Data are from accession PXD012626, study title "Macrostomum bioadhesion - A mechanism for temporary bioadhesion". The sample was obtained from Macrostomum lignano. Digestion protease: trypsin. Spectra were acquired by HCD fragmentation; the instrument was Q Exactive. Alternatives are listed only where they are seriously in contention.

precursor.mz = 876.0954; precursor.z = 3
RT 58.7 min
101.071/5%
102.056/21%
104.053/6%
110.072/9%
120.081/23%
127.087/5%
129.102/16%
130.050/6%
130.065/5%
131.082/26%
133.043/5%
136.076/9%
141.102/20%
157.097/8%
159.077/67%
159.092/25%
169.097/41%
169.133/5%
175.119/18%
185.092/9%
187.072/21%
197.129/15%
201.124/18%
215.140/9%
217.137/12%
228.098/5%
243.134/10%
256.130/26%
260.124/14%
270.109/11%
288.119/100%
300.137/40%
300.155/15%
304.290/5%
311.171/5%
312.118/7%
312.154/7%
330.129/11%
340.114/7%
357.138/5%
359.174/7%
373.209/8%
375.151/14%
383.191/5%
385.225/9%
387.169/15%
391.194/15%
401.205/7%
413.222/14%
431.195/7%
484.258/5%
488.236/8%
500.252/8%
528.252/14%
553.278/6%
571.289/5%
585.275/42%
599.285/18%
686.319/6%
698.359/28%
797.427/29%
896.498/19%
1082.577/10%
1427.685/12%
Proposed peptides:
- TGEISPAMIADIGC[Carbamidomethyl]QWVVLGHSER (firm, 99%)
Mass error: -1.4 ppm; Share of listed intensity explained: 80%; Bonds covered: 13 of 23; Observed mass: 2625.264 Da; Specificity: one end was not made by the enzyme
Ion assignments: 101.07 (imm(Q)); 102.06 (imm(E)); 104.05 (imm(M)); 110.07 (imm(H)); 131.08 (a2); 133.04 (imm(C(cam))); 141.10 (int(PA-CO)); 157.10 (int(SP-CO)); 159.08 (b2); 159.09 (imm(W)); 169.10 (int(PA)); 175.12 (y1); 185.09 (int(SP)); 187.07 (int(GE)); 201.12 (int(IS)); 215.14 (int(EI-CO)); 243.13 (int(EI)); 256.13 (int(SPA)); 260.12 (a3); 270.11 (b3-H2O); 288.12 (b3); 300.14 (int(PAM)); 300.16 (int(GEI)); 373.21 (a4); 383.19 (b4-H2O); 385.23 (int(WVV)); 387.17 (int(SPAM)); 391.19 (y3); 401.21 (b4); 413.22 (int(PAMI)); 431.20 (int(MIAD)); 484.26 (int(PAMIA)); 488.24 (b5); 528.25 (y4); 585.28 (y5); 599.29 (int(PAMIAD)); 698.36 (y6); 797.43 (y7); 896.50 (y8); 1082.58 (y9); 1427.69 (y12)